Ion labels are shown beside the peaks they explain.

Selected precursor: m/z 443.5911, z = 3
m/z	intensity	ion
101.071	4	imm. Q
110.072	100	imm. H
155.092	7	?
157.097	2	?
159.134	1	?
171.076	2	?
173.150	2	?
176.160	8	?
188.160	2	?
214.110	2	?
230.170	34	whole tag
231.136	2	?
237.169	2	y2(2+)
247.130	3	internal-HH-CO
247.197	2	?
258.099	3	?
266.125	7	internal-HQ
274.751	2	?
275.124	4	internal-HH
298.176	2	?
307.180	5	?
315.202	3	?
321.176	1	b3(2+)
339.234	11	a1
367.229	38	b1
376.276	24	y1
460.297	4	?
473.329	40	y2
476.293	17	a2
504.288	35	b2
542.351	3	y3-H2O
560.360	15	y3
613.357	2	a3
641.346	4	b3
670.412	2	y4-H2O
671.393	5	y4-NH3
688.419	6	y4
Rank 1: (tmt)-HHHQSPK(tmt) (99%)
Calculated monoisotopic mass: 1327.7515 Da
Precursor mass error: -0.0 ppm
Bonds covered: 6 of 6
Species: Homo sapiens

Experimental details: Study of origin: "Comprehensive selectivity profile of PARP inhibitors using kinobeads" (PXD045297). Organism: Homo sapiens. The sample: material: lysate mix of HEK293, K-562, HepG2 cells and placenta; method: kinobeads pull-down, TMT labelled. For digestion, trypsin was used.